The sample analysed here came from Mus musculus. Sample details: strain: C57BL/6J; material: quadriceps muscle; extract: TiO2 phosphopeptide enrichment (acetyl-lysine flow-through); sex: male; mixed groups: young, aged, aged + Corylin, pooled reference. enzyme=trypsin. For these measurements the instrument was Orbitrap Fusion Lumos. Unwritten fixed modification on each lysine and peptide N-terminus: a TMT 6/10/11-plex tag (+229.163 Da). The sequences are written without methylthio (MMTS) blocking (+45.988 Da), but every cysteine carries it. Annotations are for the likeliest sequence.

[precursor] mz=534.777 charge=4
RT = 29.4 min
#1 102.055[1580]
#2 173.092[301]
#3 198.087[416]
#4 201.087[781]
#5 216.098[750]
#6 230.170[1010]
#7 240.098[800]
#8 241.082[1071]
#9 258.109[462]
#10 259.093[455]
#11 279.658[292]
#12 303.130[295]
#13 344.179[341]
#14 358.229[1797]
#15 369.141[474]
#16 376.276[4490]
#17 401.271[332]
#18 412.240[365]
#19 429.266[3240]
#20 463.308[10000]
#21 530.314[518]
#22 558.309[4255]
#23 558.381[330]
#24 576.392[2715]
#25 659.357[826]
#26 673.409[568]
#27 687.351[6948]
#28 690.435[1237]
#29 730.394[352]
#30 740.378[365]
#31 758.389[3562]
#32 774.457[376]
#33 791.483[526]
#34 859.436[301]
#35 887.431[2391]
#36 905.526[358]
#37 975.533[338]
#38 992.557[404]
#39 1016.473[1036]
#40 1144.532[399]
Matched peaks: 463.308 y2, 687.351 b4, 376.276 y1, 558.309 b3, 758.389 b5, 429.266 b2, 576.392 y3, 887.431 b6, 358.229 b1, 102.055 immonium E, 690.435 y4, 241.082 int EE-H2O, 1016.473 b7, 230.170 intact tag, 659.357 a4, 240.098 int EQ-H2O, 201.087 int AE, 216.098 int QS, 673.409 y4-NH3, 791.483 y5, 530.314 a3, 258.109 int EQ, 259.093 int EE, 198.087 int QS-H2O, 992.557 y7, 1144.532 b8, 774.457 y5-NH3, 412.240 b2-NH3, 740.378 b5-H2O, 905.526 y6, 730.394 a5, 975.533 y7-NH3, 401.271 a2, 558.381 y3-H2O, 859.436 a6, 173.092 int AE-CO, 303.130 int SNT
What it could be: {"QAEEAEEQSNTNLSK": "almost certain"}
Modified residues: only the fixed ones; Elemental formula: C82[13C]8H148N22[15N]2O35; Share of listed intensity explained: 98%; Cleavages seen: 14 of 14; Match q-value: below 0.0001; Precursor neutral mass: 2135.079 Da